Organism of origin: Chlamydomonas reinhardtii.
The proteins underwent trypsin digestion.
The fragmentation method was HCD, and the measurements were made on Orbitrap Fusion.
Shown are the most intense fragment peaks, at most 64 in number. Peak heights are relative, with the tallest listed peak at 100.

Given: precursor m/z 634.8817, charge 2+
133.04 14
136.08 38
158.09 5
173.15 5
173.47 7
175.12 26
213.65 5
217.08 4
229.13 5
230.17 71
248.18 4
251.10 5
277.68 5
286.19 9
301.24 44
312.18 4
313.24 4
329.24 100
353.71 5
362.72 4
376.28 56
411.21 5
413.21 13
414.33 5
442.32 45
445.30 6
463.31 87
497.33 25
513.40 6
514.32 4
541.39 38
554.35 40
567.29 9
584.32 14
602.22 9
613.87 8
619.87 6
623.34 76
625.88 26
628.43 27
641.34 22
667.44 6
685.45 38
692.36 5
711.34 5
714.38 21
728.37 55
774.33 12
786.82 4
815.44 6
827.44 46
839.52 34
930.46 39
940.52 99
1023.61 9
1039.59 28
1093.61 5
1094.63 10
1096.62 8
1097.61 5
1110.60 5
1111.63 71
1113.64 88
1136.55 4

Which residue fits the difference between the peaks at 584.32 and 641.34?
Difference 57.02, in line with glycine (G) (residue mass 57.02).

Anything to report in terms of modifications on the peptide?
Yes. Mods: a TMT 6/10/11-plex tag on the N-terminus.

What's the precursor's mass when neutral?
1267.749 Da, where the mass equals 2 times (m/z − 1.00728).

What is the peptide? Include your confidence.
(tmt)-VLVSGPGPSAR
Confidence: firm, 99%

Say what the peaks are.
158.09: y1-NH3
175.12: y1
229.13: y2-NH3
230.17: tag ion
301.24: a1
329.24: b1
413.21: y4-NH3
414.33: a2
442.32: b2
513.40: a3
541.39: b3
567.29: y6-NH3
584.32: y6
625.88: p-H2O^2
628.43: b4
641.34: y7
667.44: b5-H2O
685.45: b5
711.34: y8-NH3
728.37: y8
827.44: y9
839.52: b7
940.52: y10
1023.61: b9